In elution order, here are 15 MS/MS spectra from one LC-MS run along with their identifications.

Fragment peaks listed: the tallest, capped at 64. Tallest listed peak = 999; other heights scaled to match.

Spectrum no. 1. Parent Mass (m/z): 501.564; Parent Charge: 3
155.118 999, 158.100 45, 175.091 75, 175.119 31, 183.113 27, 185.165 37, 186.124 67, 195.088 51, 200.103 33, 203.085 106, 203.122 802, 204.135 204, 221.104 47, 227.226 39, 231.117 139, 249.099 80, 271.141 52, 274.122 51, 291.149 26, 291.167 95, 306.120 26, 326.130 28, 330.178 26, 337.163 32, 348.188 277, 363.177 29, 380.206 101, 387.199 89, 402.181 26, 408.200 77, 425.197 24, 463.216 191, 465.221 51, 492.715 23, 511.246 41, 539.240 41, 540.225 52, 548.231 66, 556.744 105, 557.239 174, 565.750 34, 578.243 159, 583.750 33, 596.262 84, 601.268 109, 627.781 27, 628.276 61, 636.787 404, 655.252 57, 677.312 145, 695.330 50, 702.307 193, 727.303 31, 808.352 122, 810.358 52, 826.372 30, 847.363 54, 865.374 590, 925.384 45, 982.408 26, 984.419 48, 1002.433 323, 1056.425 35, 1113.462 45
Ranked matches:
#1 VMAAQHGMVDDGSGK, confident, 99%
PTMs: none | Molecular formula: C60H99N19O22S2 | Observed mass: 1501.670 Da
Fragment annotation: 204.135: y2, 291.167: y3, 348.188: y4, 463.216: y5, 578.243: y6, 677.312: y7, 808.352: y8, 865.374: y9, 1002.433: y10, 565.750: y11^2, 601.268: y12^2, 636.787: y13^2, 702.307: y14^2, 231.117: b2, 695.330: b7, 826.372: b8, 186.124: y2-H2O, 330.178: y4-H2O, 847.363: y9-H2O, 984.419: y10-H2O, 492.715: y10-H2O^2, 1113.462: y11-NH3, 556.744: y11-H2O^2, 557.239: y11-NH3^2, 627.781: y13-H2O^2, 628.276: y13-NH3^2, 203.122: a2, 175.091: MA-CO internal, 195.088: HG internal, 200.103: AQ internal, 203.085: MA internal, 271.141: AAQ internal, 274.122: MAA internal, 326.130: HGM internal, 337.163: AQH internal, 402.181: MAAQ internal, 408.200: AAQH internal, 425.197: HGMV internal

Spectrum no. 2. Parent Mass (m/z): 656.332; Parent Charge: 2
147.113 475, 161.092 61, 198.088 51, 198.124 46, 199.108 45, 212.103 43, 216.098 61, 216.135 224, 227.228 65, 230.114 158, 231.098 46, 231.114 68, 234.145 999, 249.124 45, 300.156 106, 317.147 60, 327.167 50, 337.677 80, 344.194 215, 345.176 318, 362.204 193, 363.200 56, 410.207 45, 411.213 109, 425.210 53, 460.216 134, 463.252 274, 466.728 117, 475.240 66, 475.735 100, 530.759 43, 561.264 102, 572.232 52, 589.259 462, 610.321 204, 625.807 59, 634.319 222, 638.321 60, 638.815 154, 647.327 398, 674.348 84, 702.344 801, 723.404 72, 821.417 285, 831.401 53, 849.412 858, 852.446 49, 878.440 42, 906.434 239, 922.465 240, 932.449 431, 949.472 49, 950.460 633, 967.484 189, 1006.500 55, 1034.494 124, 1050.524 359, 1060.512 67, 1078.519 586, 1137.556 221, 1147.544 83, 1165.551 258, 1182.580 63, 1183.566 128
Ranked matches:
#1 TSRDEIFTQSK, confident, 99%
PTMs: none | Molecular formula: C55H90N16O21 | Observed mass: 1310.649 Da
Fragment annotation: 147.113: y1, 234.145: y2, 362.204: y3, 463.252: y4, 610.321: y5, 723.404: y6, 852.446: y7, 967.484: y8, 460.216: b4, 589.259: b5, 702.344: b6, 849.412: b7, 425.210: b7^2, 950.460: b8, 475.735: b8^2, 1078.519: b9, 1165.551: b10, 216.135: y2-H2O, 344.194: y3-H2O, 345.176: y3-NH3, 949.472: y8-H2O, 475.240: y8-H2O^2, 572.232: b5-NH3, 831.401: b7-H2O, 932.449: b8-H2O, 466.728: b8-H2O^2, 1060.512: b9-H2O, 530.759: b9-H2O^2, 1147.544: b10-H2O, 161.092: a2, 561.264: a5, 674.348: a6, 821.417: a7, 922.465: a8, 1050.524: a9, 1137.556: a10, 647.327: precursor-H2O^2, 198.088: QS-H2O internal, 212.103: TQ-H2O internal, 216.098: QS internal, 230.114: TQ internal, 231.114: FT-H2O internal, 249.124: FT internal, 317.147: TQS internal

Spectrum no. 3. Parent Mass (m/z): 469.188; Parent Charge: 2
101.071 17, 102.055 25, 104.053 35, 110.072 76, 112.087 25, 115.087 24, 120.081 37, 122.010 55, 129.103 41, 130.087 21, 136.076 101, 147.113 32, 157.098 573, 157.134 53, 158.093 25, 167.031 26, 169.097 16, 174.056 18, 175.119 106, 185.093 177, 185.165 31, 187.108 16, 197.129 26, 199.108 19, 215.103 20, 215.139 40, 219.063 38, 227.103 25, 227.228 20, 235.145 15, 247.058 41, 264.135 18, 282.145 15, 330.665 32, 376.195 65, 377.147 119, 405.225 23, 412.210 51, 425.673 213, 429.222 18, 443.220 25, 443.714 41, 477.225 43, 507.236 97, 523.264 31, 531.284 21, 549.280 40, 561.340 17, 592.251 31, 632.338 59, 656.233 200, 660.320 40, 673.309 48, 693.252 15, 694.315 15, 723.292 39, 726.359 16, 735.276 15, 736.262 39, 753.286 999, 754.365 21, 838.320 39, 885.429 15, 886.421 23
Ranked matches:
#1 SPPC[+45.9877]MGGSR, probable, 90%
Observed mass: 936.361 Da
Fragment annotation: 175.119: y1, 376.195: y4, 507.236: y5, 656.233: y6, 753.286: y7, 377.147: y7^2, 425.673: y8^2, 185.093: b2, 282.145: b3, 158.093: y1-NH3, 735.276: y7-H2O, 736.262: y7-NH3, 264.135: b3-H2O, 157.098: a2, 219.063: PC[+45.9877]-CO internal, 247.058: PC[+45.9877] internal, 104.053: imm(M), 112.087: imm(R-NH3)

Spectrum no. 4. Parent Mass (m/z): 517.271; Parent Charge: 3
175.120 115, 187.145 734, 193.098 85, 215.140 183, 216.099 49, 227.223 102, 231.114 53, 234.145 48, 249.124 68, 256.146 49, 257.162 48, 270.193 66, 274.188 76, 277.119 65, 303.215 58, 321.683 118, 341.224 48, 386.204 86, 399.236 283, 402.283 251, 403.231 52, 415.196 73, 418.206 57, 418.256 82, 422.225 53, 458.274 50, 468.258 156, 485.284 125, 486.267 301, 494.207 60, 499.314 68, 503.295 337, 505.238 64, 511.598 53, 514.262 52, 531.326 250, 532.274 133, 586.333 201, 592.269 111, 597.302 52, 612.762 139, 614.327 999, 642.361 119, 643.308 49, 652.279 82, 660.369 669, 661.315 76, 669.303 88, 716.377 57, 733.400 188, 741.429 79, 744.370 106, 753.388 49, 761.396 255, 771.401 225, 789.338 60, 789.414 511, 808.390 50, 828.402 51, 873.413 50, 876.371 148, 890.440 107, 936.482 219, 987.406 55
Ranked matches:
#1 RLESQFEEEVRK, confident, 99%
PTMs: none | Molecular formula: C66H108N20O23 | Observed mass: 1548.791 Da
Fragment annotation: 303.215: y2, 402.283: y3, 531.326: y4, 660.369: y5, 789.414: y6, 936.482: y7, 270.193: b2, 399.236: b3, 486.267: b4, 614.327: b5, 761.396: b6, 890.440: b7, 257.162: y4-H2O^2, 642.361: y5-H2O, 321.683: y5-H2O^2, 771.401: y6-H2O, 386.204: y6-H2O^2, 468.258: b4-H2O, 597.302: b5-NH3, 744.370: b6-NH3, 873.413: b7-NH3, 458.274: a4, 586.333: a5, 733.400: a6, 511.598: precursor-NH3^3, 216.099: SQ internal, 249.124: FE-CO internal, 277.119: FE internal, 514.262: EEVR internal
Looks chimeric with: TLIGYQSHDDTSSK/3 at m/z 517.91, with 215.140: b2, 234.145: y2, 422.225: y4, 652.279: y6, 789.338: y7, 876.371: y8

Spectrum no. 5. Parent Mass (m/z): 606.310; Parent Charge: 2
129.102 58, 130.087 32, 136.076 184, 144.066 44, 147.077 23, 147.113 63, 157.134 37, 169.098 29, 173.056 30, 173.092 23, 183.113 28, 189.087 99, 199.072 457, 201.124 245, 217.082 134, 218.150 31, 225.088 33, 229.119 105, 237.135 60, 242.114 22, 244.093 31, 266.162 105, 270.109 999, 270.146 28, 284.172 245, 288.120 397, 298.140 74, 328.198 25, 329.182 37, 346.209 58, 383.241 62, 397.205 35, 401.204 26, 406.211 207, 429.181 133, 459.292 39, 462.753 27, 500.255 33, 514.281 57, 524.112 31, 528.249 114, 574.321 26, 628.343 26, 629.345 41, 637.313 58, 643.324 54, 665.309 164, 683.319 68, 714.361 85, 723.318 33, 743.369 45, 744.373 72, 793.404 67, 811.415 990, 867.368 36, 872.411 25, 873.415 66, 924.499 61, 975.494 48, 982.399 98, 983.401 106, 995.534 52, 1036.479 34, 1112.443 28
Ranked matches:
#1 DTALPAEMVHK, confident, 99%
PTMs: none | Molecular formula: C52H86N14O17S | Observed mass: 1210.605 Da
Fragment annotation: 147.113: y1, 284.172: y2, 383.241: y3, 514.281: y4, 643.324: y5, 714.361: y6, 811.415: y7, 406.211: y7^2, 924.499: y8, 462.753: y8^2, 995.534: y9, 217.082: b2, 288.120: b3, 401.204: b4, 129.102: y1-H2O, 130.087: y1-NH3, 266.162: y2-H2O, 793.404: y7-H2O, 397.205: y7-H2O^2, 199.072: b2-H2O, 270.109: b3-H2O, 189.087: a2, 169.098: PA internal, 173.092: TA internal, 237.135: VH internal, 298.140: PAE internal, 429.181: PAEM internal, 528.249: PAEMV internal, 665.309: PAEMVH internal

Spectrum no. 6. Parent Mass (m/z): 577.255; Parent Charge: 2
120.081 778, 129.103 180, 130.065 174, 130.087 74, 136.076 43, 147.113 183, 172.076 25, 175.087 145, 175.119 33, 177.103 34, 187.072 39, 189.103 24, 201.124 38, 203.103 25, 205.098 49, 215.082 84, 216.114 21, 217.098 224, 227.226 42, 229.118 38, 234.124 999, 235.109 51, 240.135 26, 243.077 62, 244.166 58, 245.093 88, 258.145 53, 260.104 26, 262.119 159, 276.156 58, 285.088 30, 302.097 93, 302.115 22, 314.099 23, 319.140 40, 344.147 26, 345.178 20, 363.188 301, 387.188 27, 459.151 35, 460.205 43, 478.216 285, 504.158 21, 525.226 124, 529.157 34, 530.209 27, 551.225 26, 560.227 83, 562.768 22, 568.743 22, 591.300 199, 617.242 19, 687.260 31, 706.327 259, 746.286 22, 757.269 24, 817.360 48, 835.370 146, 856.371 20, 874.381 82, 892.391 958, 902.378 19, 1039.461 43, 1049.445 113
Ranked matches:
#1 NFGEDIDSEK, confident, 99%
PTMs: none | Molecular formula: C48H72N12O21 | Observed mass: 1152.495 Da
Fragment annotation: 147.113: y1, 276.156: y2, 363.188: y3, 478.216: y4, 591.300: y5, 706.327: y6, 835.370: y7, 892.391: y8, 1039.461: y9, 262.119: b2, 319.140: b3, 129.103: y1-H2O, 130.087: y1-NH3, 258.145: y2-H2O, 345.178: y3-H2O, 460.205: y4-H2O, 817.360: y7-H2O, 874.381: y8-H2O, 245.093: b2-NH3, 302.115: b3-NH3, 234.124: a2, 568.743: precursor-NH3^2, 177.103: FG-CO internal, 187.072: GE internal, 201.124: DI-CO internal, 205.098: FG internal, 229.118: DI internal, 302.097: GED internal, 344.147: DID internal, 120.081: imm(F)

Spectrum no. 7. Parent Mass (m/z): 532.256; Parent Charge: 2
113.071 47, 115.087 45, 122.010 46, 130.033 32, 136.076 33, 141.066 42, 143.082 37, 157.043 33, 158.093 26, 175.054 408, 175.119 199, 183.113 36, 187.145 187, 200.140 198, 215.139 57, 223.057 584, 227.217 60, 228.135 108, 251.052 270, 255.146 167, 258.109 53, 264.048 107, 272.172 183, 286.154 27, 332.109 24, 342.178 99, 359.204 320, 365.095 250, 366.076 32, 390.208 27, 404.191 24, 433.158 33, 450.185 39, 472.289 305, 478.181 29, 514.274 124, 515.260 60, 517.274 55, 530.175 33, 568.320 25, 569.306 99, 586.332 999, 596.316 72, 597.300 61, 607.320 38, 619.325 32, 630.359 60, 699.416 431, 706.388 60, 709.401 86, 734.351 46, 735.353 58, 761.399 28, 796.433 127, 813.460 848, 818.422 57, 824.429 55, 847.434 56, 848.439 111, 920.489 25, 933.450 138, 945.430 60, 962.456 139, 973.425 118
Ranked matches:
#1 TC[+45.9877]NINLSPR, probable, 90%
Observed mass: 1062.497 Da
Fragment annotation: 175.119: y1, 272.172: y2, 359.204: y3, 472.289: y4, 586.332: y5, 699.416: y6, 813.460: y7, 962.456: y8, 251.052: b2, 365.095: b3, 478.181: b4, 158.093: y1-NH3, 255.146: y2-NH3, 342.178: y3-NH3, 228.135: y4-NH3^2, 568.320: y5-H2O, 569.306: y5-NH3, 796.433: y7-NH3, 945.430: y8-NH3, 223.057: a2, 450.185: a4, 264.048: C[+45.9877]N internal

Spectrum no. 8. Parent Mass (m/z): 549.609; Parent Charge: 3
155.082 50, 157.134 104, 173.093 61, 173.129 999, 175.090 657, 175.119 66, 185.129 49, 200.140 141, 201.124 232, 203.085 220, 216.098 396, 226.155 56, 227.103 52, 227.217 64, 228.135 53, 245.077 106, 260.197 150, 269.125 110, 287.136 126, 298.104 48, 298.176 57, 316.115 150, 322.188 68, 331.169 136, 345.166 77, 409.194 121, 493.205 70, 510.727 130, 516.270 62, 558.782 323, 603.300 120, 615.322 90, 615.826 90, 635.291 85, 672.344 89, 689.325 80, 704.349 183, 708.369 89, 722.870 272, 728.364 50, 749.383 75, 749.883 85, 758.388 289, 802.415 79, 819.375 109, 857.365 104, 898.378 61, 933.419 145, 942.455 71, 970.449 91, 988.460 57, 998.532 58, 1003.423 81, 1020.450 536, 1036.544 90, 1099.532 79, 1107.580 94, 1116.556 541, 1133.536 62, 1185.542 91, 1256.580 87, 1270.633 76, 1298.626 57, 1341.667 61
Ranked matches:
#1 MATNLPVREPEC[+45.9877]LK, probable, 90%
Observed mass: 1645.805 Da
Fragment annotation: 260.197: y2, 409.194: y3, 635.291: y5, 1116.556: y9, 558.782: y9^2, 615.322: y10^2, 672.344: y11^2, 722.870: y12^2, 758.388: y13^2, 203.085: b2, 1099.532: y9-NH3, 749.383: y13-H2O^2, 175.090: a2, 269.125: ATN-H2O internal, 287.136: ATN internal, 708.369: PVREPE internal, 615.826: y10^2+i, 749.883: y13-H2O^2+i
Looks chimeric with: SLEDAISNDTSGHFR/3 at m/z 550.26, with 175.119: y1, 201.124: b2, 322.188: y2, 516.270: y4, 603.300: y5, 704.349: y6, 819.375: y7, 933.419: y8, 1020.450: y9, 1133.536: y10

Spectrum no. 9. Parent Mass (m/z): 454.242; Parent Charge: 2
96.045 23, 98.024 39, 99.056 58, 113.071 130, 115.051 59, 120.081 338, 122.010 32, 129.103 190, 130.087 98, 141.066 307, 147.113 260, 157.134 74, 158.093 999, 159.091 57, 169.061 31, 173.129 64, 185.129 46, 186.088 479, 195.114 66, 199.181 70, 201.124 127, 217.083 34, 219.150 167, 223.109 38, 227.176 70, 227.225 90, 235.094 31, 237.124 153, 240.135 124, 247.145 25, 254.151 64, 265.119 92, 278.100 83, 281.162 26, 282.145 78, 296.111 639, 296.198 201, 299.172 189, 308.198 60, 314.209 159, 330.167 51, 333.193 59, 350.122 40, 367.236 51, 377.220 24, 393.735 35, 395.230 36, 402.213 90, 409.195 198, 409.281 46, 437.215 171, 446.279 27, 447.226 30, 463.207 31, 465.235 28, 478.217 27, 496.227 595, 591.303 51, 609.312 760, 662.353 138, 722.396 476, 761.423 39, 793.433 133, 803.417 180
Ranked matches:
#1 NALLSLC[+45.9877]K, probable, 90%
Observed mass: 906.469 Da
Fragment annotation: 147.113: y1, 296.111: y2, 409.195: y3, 496.227: y4, 609.312: y5, 722.396: y6, 793.433: y7, 186.088: b2, 299.172: b3, 129.103: y1-H2O, 130.087: y1-NH3, 278.100: y2-H2O, 478.217: y4-H2O, 591.303: y5-H2O, 169.061: b2-NH3, 281.162: b3-H2O, 282.145: b3-NH3, 395.230: b4-NH3, 158.093: a2, 157.134: AL-CO internal, 173.129: LS-CO internal, 185.129: AL internal, 199.181: LL-CO internal, 201.124: LS internal, 227.176: LL internal, 296.198: LLS-H2O internal, 314.209: LLS internal, 350.122: SLC[+45.9877] internal, 463.207: LSLC[+45.9877] internal

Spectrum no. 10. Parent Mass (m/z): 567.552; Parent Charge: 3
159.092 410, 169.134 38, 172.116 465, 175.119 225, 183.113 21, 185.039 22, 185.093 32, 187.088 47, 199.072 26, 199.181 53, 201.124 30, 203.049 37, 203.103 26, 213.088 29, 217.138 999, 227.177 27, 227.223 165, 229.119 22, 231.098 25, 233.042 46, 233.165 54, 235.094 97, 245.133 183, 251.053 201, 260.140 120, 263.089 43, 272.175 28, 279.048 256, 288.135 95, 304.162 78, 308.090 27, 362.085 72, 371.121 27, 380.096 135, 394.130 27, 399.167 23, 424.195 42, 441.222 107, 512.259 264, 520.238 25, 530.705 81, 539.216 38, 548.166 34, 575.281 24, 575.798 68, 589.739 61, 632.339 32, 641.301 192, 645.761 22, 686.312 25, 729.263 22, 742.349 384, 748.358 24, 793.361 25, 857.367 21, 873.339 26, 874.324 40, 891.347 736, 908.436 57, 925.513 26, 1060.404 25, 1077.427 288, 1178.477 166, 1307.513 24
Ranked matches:
#1 MLC[+45.9877]ETWC[+45.9877]TEAHER, probable, 90%
Observed mass: 1699.634 Da
Fragment annotation: 175.119: y1, 304.162: y2, 441.222: y3, 512.259: y4, 641.301: y5, 742.349: y6, 891.347: y7, 1077.427: y8, 539.216: y8^2, 1178.477: y9, 589.739: y9^2, 1307.513: y10, 245.133: b2, 394.130: b3, 424.195: y3-NH3, 873.339: y7-H2O, 874.324: y7-NH3, 1060.404: y8-NH3, 530.705: y8-NH3^2, 217.138: a2, 203.103: ET-CO internal, 213.088: ET-H2O internal, 231.098: ET internal, 233.042: C[+45.9877]T-H2O internal, 235.094: LC[+45.9877]-CO internal, 251.053: C[+45.9877]T internal, 260.140: TW-CO internal, 263.089: LC[+45.9877] internal, 279.048: C[+45.9877]E internal, 288.135: TW internal, 362.085: C[+45.9877]ET-H2O internal, 380.096: C[+45.9877]ET internal, 159.092: imm(W)

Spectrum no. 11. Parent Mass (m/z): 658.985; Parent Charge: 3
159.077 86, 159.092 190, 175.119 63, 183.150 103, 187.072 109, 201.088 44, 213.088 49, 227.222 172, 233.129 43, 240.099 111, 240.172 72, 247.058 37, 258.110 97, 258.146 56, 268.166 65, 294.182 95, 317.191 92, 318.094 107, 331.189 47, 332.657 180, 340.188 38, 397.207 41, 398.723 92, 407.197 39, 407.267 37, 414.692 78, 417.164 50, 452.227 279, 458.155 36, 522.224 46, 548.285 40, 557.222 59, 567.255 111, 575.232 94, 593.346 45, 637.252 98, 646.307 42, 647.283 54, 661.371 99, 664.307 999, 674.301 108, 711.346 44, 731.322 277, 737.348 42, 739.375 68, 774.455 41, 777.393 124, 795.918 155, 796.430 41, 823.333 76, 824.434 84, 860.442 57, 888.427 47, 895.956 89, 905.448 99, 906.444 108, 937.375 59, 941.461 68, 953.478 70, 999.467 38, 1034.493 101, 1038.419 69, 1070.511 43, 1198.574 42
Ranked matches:
#1 C[+45.9877]PAVSAVGPIEQLPDYNR, probable, 90%
Observed mass: 1973.933 Da
Fragment annotation: 175.119: y1, 452.227: y3, 567.255: y4, 664.307: y5, 332.657: y5^2, 777.393: y6, 905.448: y7, 1034.493: y8, 247.058: b2, 318.094: b3, 417.164: b4, 575.232: b6, 674.301: b7, 731.322: b8, 941.461: b10, 1070.511: b11, 647.283: y5-NH3, 888.427: y7-NH3, 557.222: b6-H2O, 646.307: a7, 159.077: SA internal, 213.088: PD internal, 240.099: EQ-H2O internal, 258.110: EQ internal, 258.146: AVS internal, 268.166: PAV internal, 340.188: PIE internal, 397.207: GPIE internal, 906.444: y7+i

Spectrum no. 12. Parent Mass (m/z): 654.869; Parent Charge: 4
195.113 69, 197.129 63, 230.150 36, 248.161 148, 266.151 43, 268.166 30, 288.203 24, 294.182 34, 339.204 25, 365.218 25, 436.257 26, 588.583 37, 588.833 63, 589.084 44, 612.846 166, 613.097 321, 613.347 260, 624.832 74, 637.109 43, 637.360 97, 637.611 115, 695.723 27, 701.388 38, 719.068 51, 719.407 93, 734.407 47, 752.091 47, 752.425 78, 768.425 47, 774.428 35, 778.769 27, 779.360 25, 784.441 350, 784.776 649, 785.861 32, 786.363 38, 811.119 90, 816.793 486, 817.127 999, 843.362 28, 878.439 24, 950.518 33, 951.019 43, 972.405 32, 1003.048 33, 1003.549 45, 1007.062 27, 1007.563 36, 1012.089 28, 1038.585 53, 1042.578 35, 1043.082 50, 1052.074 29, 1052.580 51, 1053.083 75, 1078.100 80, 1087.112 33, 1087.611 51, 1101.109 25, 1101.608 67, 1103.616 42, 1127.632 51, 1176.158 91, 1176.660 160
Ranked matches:
#1 APPPVAALGPLRVELRLANGQC[+45.9877]VTK, probable, 90%
Observed mass: 2615.447 Da
Fragment annotation: 248.161: y2, 624.832: y11^2, 950.518: y17^2, 1007.062: y18^2, 1042.578: y19^2, 1078.100: y20^2, 719.068: y20^3, 1127.632: y21^2, 752.091: y21^3, 1176.158: y22^2, 784.441: y22^3, 588.583: y22^4, 816.793: y23^3, 612.846: y23^4, 637.109: y24^4, 266.151: b3, 230.150: y2-H2O, 268.166: PVA internal, 294.182: PPV internal, 339.204: PVAA internal, 365.218: PPVA internal, 436.257: PPVAA internal, 588.833: y22^4+i, 589.084: y22^4+2i, 613.097: y23^4+i, 613.347: y23^4+2i, 637.360: y24^4+i, 637.611: y24^4+2i, 719.407: y20^3+i, 752.425: y21^3+i, 784.776: y22^3+i, 817.127: y23^3+i, 951.019: y17^2+i, 1007.563: y18^2+i, 1043.082: y19^2+i, 1176.660: y22^2+i

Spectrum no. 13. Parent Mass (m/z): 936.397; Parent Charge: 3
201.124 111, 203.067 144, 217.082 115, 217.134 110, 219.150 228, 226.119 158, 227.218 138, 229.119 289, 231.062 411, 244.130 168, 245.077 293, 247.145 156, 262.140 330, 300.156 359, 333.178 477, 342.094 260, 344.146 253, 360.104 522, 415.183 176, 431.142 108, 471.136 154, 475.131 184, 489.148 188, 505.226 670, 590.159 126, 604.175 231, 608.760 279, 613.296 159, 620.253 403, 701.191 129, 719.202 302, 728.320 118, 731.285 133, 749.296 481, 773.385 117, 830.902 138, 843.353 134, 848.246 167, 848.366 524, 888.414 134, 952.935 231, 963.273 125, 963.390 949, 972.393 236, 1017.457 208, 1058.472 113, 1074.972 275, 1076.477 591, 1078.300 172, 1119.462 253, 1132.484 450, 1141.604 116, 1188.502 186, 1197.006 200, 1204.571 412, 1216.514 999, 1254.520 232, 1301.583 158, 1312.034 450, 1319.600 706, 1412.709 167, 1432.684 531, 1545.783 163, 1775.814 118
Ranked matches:
#1 ALDDEDDEEDDIIDKIDVEDGDADK, confident, 99%
PTMs: none | Molecular formula: C113H175N27O56 | Observed mass: 2806.169 Da
Fragment annotation: 262.140: y2, 333.178: y3, 505.226: y5, 620.253: y6, 749.296: y7, 848.366: y8, 963.390: y9, 1076.477: y10, 1204.571: y11, 1319.600: y12, 1432.684: y13, 773.385: y14^2, 830.902: y15^2, 1775.814: y16, 888.414: y16^2, 952.935: y17^2, 1017.457: y18^2, 1074.972: y19^2, 1132.484: y20^2, 1197.006: y21^2, 1254.520: y22^2, 1312.034: y23^2, 300.156: b3, 415.183: b4, 244.130: y2-H2O, 731.285: y7-H2O, 1058.472: y10-H2O, 1301.583: y12-H2O, 1188.502: y21-NH3^2, 201.124: LD-CO internal, 203.067: DD-CO internal, 217.082: DE-CO internal, 229.119: LD internal, 231.062: DD internal, 245.077: DE internal, 342.094: DDE-H2O internal, 344.146: LDD internal, 360.104: DDE internal, 475.131: DDED internal, 489.148: EDDE internal

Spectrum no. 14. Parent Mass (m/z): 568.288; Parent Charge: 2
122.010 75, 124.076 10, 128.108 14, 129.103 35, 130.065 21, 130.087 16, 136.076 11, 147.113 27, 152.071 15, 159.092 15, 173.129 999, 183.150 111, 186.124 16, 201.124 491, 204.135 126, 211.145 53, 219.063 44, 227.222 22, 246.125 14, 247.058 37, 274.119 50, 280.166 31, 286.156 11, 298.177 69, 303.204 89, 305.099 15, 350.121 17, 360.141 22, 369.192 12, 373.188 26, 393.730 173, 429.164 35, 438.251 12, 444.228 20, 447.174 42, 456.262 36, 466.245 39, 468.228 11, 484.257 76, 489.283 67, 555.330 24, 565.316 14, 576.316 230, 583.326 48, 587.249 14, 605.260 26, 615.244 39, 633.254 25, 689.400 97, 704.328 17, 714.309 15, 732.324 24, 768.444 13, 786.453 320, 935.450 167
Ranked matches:
#1 SLC[+45.9877]PISWVGK, probable, 90%
Observed mass: 1134.561 Da
Fragment annotation: 147.113: y1, 204.135: y2, 303.204: y3, 489.283: y4, 576.316: y5, 689.400: y6, 786.453: y7, 393.730: y7^2, 935.450: y8, 468.228: y8^2, 201.124: b2, 350.121: b3, 447.174: b4, 129.103: y1-H2O, 130.087: y1-NH3, 186.124: y2-H2O, 768.444: y7-H2O, 429.164: b4-H2O, 173.129: a2, 183.150: PI-CO internal, 211.145: PI internal, 219.063: C[+45.9877]P-CO internal, 246.125: SW-CO internal, 247.058: C[+45.9877]P internal, 274.119: SW internal, 280.166: PIS-H2O internal, 286.156: WV internal, 298.177: PIS internal, 360.141: LC[+45.9877]P internal, 373.188: SWV internal, 484.257: PISW internal, 583.326: PISWV internal, 159.092: imm(W)

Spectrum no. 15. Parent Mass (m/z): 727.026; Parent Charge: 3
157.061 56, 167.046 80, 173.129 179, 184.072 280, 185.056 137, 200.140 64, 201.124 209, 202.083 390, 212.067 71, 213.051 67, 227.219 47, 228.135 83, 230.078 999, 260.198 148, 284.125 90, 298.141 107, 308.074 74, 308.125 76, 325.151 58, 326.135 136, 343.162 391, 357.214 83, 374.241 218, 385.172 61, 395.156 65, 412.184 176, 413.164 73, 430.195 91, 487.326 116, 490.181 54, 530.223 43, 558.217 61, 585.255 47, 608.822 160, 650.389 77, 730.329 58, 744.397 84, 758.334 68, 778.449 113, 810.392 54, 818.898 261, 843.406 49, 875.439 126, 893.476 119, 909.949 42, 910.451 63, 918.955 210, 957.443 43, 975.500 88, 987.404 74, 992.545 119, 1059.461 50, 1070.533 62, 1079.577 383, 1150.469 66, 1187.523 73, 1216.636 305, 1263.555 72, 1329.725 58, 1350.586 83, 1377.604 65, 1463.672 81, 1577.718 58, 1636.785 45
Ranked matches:
#1 NDLSIC[+45.9877]GTLHSVDQYLNIK, probable, 90%
Observed mass: 2178.056 Da
Fragment annotation: 260.198: y2, 374.241: y3, 487.326: y4, 650.389: y5, 778.449: y6, 893.476: y7, 992.545: y8, 1079.577: y9, 1216.636: y10, 608.822: y10^2, 1329.725: y11, 744.397: y13^2, 1636.785: y14, 818.898: y14^2, 875.439: y15^2, 918.955: y16^2, 975.500: y17^2, 230.078: b2, 343.162: b3, 430.195: b4, 1187.523: b11, 357.214: y3-NH3, 909.949: y16-H2O^2, 910.451: y16-NH3^2, 212.067: b2-H2O, 213.051: b2-NH3, 325.151: b3-H2O, 326.135: b3-NH3, 412.184: b4-H2O, 413.164: b4-NH3, 585.255: b11-H2O^2, 202.083: a2, 173.129: LS-CO internal, 200.140: LN-CO internal, 201.124: LS internal, 228.135: LN internal, 308.074: C[+45.9877]GT internal

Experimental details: The sample was taken from Danio rerio. Cleaved with trypsin. Fragmented by HCD.